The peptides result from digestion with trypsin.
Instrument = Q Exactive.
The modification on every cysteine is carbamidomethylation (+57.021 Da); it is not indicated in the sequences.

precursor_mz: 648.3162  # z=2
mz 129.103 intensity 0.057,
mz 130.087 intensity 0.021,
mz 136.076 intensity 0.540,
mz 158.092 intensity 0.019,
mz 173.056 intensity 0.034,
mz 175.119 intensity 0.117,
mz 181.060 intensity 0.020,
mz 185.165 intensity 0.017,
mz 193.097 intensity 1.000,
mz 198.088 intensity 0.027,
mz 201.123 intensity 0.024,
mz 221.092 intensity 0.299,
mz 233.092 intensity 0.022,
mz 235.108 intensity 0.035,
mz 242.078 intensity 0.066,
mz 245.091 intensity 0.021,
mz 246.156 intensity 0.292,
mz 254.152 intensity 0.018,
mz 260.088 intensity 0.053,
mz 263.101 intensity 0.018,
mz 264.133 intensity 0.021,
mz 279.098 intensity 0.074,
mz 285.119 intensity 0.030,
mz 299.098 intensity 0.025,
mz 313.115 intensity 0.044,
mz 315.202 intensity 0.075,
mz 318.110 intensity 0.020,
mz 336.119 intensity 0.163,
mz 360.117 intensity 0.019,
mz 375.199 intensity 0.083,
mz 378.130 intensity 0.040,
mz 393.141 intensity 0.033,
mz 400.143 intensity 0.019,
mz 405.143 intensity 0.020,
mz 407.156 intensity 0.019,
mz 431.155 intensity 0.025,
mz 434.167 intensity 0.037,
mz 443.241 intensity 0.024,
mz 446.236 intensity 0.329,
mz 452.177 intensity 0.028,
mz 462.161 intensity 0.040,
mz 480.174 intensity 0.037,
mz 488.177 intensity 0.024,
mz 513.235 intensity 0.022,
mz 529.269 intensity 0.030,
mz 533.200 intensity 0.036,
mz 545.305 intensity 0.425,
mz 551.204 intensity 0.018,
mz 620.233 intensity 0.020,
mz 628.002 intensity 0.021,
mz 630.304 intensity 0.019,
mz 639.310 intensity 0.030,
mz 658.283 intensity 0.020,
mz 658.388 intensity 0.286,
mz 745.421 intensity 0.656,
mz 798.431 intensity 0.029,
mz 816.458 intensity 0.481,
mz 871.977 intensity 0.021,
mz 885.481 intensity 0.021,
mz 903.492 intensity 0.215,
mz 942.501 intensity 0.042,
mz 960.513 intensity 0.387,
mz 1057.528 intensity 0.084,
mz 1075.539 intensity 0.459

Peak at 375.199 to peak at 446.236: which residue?
The spacing of 71.037 matches alanine (A), whose residue mass is 71.037.

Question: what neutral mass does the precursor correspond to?
In daltons, 1294.618, from (m/z − 1.00728) × 2.

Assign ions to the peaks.
175.119 y1
246.156 y2
375.199 y3
446.236 y4
545.305 y5
658.388 y6
745.421 y7
816.458 y8
903.492 y9
960.513 y10
1075.539 y11
221.092 b2
336.119 b3
393.141 b4
480.174 b5
158.092 y1-NH3
885.481 y9-H2O
443.241 y9-H2O 2+
942.501 y10-H2O
1057.528 y11-H2O
529.269 y11-H2O 2+
318.110 b3-H2O
462.161 b5-H2O
533.200 b6-H2O
620.233 b7-H2O
193.097 a2
452.177 a5
639.310 parent-H2O 2+
173.056 int DG
201.123 int SL
242.078 int DGS-H2O
260.088 int DGS
279.098 int YD
136.076 immonium Y

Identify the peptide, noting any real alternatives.
GYDGSASLVAEAR - 99%

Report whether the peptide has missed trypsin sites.
The peptide contains none.